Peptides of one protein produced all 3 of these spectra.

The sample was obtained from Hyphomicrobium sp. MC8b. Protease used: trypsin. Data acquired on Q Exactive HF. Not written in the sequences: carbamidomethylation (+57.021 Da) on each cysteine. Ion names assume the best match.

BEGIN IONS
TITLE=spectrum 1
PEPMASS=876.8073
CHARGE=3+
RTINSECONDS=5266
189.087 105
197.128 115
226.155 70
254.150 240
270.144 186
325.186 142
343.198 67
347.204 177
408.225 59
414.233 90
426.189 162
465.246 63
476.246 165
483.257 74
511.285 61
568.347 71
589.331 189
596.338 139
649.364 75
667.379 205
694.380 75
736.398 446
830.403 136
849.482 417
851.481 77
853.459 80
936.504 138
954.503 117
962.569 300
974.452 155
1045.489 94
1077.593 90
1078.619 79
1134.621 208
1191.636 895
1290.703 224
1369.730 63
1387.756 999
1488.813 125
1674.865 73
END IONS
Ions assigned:
y3: 347.204
y4: 476.246
y5: 589.331
y6: 736.398
y7: 849.482
y8: 962.569
y9: 1077.593
y10: 1134.621
y11: 1191.636
y12: 1290.703
y13: 1387.756
y13(2+): 694.380
y14: 1488.813
b2: 189.087
b3-H2O: 270.144
internal VP: 197.128
internal VPG: 254.150
internal PGVA: 325.186
internal ATGL: 343.198
internal PGVATG: 483.257
Ranked matches:
* TSVPGVATGLAWTPVGGDILFIEATR (99%)

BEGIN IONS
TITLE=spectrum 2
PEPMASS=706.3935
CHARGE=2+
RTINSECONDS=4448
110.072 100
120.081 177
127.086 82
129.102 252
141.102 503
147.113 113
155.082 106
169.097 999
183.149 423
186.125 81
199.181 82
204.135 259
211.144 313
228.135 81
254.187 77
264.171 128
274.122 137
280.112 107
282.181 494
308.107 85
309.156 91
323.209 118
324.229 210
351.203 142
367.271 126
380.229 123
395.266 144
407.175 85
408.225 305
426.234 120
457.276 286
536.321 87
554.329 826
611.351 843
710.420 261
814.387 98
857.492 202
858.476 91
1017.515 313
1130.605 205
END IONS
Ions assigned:
y1: 147.113
y2: 204.135
y5: 457.276
y6: 554.329
y7: 611.351
y8: 710.420
y9: 857.492
y10: 1017.515
y11: 1130.605
b2: 169.097
b3: 282.181
b4: 395.266
y1-H2O: 129.102
y2-H2O: 186.125
b3-H2O: 264.171
a2: 141.102
a3: 254.187
a4: 367.271
internal GP-CO: 127.086
internal GP: 155.082
internal PI-CO: 183.149
internal PI: 211.144
internal LC: 274.122
internal CF-CO: 280.112
internal CF: 308.107
internal GPPG: 309.156
internal PIL: 324.229
internal VGPP: 351.203
internal CFV: 407.175
internal PPGVG: 408.225
imm F: 120.081
Ranked matches:
* APILCFVGPPGVGK (99%)

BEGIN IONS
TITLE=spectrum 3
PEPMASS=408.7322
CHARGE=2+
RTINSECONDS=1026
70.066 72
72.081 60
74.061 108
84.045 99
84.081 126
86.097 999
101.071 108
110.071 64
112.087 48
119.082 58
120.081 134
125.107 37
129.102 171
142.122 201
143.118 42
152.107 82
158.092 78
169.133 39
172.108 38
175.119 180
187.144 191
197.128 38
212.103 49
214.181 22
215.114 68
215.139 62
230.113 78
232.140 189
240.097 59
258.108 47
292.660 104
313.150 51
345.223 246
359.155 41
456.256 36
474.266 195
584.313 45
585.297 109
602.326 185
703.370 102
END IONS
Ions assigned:
y1: 175.119
y2: 232.140
y3: 345.223
y4: 474.266
y5: 602.326
y6: 703.370
b2: 215.139
y1-NH3: 158.092
y2-NH3: 215.114
y4-H2O: 456.256
y5-H2O: 584.313
y5-NH3: 585.297
y5-H2O(2+): 292.660
b2-H2O: 197.128
a2: 187.144
internal TQ-H2O: 212.103
internal TQ: 230.113
internal QE-H2O: 240.097
internal QE: 258.108
internal TQE: 359.155
imm T: 74.061
imm E-H2O: 84.045
imm L/I: 86.097
imm Q: 101.071
imm R-NH3: 112.087
Ranked matches:
* LTQEIGR (99%)

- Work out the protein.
  Lon protease (lon, N0B9R5, Hyphomicrobium denitrificans).

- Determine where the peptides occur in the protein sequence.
  LTQEIGR (230-236), APILCFVGPPGVGK (370-383), TSVPGVATGLAWTPVGGDILFIEATR (613-638).

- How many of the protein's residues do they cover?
  47 of 804 residues covered (6%).